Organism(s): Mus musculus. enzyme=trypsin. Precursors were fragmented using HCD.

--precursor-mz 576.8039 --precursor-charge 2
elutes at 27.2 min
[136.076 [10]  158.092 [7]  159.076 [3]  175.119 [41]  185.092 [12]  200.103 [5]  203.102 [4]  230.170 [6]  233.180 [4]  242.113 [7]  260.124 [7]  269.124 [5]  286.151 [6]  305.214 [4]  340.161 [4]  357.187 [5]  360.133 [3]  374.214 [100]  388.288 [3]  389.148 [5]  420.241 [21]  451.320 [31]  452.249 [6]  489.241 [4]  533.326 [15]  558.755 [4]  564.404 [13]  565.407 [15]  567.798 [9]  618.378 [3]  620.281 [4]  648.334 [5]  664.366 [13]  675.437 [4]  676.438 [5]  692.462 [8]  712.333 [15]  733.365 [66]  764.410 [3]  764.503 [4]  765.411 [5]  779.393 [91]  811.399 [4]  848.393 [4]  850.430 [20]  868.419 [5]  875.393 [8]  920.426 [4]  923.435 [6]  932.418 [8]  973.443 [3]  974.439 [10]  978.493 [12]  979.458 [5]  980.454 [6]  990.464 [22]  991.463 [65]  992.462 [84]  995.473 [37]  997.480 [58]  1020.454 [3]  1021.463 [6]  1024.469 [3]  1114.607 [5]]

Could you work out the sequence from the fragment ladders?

In neutral form, the 2+ precursor at m/z 576.8039 has a mass of 1151.593 Da.

Stepping through the y ions from the C-terminus, beginning from water plus a proton (19.018):
y1 175.119: +156.101 = R
y3 374.214: +199.095 = a gap, perhaps A + Q
y4 489.241: +115.027 = D
y5 620.281: +131.040 = M
y6 733.365: +113.084 = L/I
Subtracting the last y ion from MH+: 419.24 = D with the terminal +304.21

b ladder (N-terminus first), start = proton (1.007):
b1 420.241: +419.234 = D with the terminal +304.21
b2 533.326: +113.085 = L/I
b3 664.366: +131.040 = M
b4 779.393: +115.027 = D
b5 850.430: +71.037 = A
b6 978.493: +128.063 = Q
The last b ion falls 156.10 short of MH+ minus water, which corresponds to R

We match the spectrum to (tmtpro)-DIMDAQR, calculated mass 1151.593 Da. These steps cannot tell L from I.

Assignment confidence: confident
Annotated peaks:
mz,ion
158.092,y1-NH3
175.119,y1
200.103,internal AQ
286.151,y2-NH3
305.214,tag ion
357.187,y3-NH3
374.214,y3
420.241,b1
489.241,y4
533.326,b2
567.798,precursor-H2O²⁺
620.281,y5
664.366,b3
733.365,y6
779.393,b4
850.430,b5
978.493,b6